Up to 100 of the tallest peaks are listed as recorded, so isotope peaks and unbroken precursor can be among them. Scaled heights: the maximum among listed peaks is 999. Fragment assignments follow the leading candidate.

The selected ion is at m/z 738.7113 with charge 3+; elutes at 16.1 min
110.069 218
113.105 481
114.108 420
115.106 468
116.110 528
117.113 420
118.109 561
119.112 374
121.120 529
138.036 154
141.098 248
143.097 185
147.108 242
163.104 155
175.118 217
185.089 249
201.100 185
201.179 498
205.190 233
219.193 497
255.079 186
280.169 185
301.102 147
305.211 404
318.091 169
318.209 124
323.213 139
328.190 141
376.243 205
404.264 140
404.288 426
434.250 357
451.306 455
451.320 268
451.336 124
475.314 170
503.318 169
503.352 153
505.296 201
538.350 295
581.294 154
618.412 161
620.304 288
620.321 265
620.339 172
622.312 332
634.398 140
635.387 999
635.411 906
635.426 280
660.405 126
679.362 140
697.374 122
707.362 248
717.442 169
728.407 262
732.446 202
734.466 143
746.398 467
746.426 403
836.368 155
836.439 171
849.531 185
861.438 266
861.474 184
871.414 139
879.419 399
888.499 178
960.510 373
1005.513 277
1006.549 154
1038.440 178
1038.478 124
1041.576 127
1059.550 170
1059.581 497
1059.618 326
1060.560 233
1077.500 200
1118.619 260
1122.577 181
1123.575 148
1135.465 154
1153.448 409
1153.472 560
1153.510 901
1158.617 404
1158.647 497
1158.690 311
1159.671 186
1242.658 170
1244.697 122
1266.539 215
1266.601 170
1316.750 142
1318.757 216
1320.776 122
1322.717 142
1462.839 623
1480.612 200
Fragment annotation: 451.32 y1, 538.35 y2, 635.41 y3, 318.21 y3^2, 734.47 y4, 434.25 b1, 505.30 b2, 620.32 b3, 707.36 b4, 1038.44 b7, 1153.47 b8, 1266.54 b9, 717.44 y4-17, 1158.65 y8-18, 1159.67 y8-17, 1135.47 b8-18, 679.36 a4, 113.11 tag reporter, 114.11 tag reporter, 115.11 tag reporter, 116.11 tag reporter, 117.11 tag reporter, 118.11 tag reporter, 119.11 tag reporter, 121.12 tag reporter
Assignment: [iTRAQ8plex]-EADSESDDLVDVPSK[iTRAQ8plex] [very strong]
Chemical formula: C79[13C]14H152N22[15N]2O37
Calculated monoisotopic mass: 2213.1161 Da
Intensity explained: 31%
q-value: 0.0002
Measured neutral mass: 2213.112 Da
Residues the ladder does not order: E5-D7, V10-D11

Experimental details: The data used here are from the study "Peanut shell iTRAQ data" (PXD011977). The biological material was derived from Arachis hypogaea. Cleavage enzyme: trypsin. Which instrument? TripleTOF 5600.